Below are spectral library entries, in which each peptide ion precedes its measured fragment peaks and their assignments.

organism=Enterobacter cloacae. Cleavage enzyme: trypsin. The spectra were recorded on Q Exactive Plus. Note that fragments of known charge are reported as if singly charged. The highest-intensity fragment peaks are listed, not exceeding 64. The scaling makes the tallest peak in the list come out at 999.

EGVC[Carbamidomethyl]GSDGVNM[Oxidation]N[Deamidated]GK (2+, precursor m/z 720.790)
```
101.072 119
102.056 116 a1
110.072 842
117.067 165
120.081 160
127.051 107
129.066 95
129.103 279 y1-H2O
133.043 969 immonium C(cam)
136.076 610
145.061 236
147.114 196 y1
169.061 253 b2-H2O
175.072 155
175.120 356
186.088 140
186.124 93 y2-H2O
187.072 853 b2
204.135 557 y2
214.083 188
218.060 200
226.082 103
233.130 117
240.135 318
244.095 99
268.130 203 b3-H2O
285.157 302
286.140 192 b3
301.188 448
319.163 154 y3
331.125 116
337.153 188
362.205 168
394.175 134
428.158 95 b4-H2O
435.221 165
466.198 255 y4
516.240 173 y5-CH4SO
519.804 127
569.218 315 y11-H2O++
572.351 996
576.213 160
578.223 401 y11++
580.241 737 y5
648.257 120
648.739 118
672.330 195 y7-CH4SO
701.309 125
703.338 102
736.331 629 y7
787.352 113
834.349 96
851.361 383 y8
852.351 88
874.392 167 y9-CH4SO
931.411 510 y10-CH4SO
938.381 433 y9
995.408 999 y10
996.425 344
1025.448 292
1074.421 126
1091.435 364
1155.453 490 y11
1156.437 184
```
Chance of being right: 0.99

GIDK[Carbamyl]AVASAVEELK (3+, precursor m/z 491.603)
```
120.081 50
127.087 181
129.103 149 y1-H2O
130.087 61 y1-NH3
131.082 221 int(AS-CO)
141.066 41 int(AS-H2O)
143.118 999 a2
147.113 168 y1
159.077 142 int(AS)
171.113 285 b2
197.129 39
201.124 30 int(ID-CO)
212.104 42
226.119 44
229.119 113 int(ID)
240.172 72
242.114 44
259.094 111 int(EE)
260.198 292 y2
270.109 211
286.141 46 b3
287.136 108 int(DK[Carbamyl])
341.146 213
358.168 354
371.230 149 y3-H2O
372.177 42 int(EEL)
389.239 135 y3
398.168 42
414.728 35 y8-H2O++
429.197 44 int(AVEE)
429.247 34 a4
440.215 100 b4-NH3
457.238 96 b4
483.258 93
485.274 48
497.238 45
500.275 191 y4-H2O
511.252 257 b5-NH3
516.231 70
518.284 570 y4
528.280 206 b5
580.276 44
582.313 73
584.344 58
592.309 33
597.300 57
599.357 101 a6
610.322 163 b6-NH3
617.352 898 y5
627.344 109 b6
681.354 32 b7-NH3
688.390 448 y6
696.384 88
698.380 41 b7
757.407 67 y7-H2O
767.400 52 b8-H2O
775.420 664 y7
785.406 45
828.446 176 y8-H2O
846.459 419 y8
927.513 80 y9-H2O
945.526 47 y9
998.546 63 y10-H2O
1016.557 74 y10
```
Chance of being right: 0.90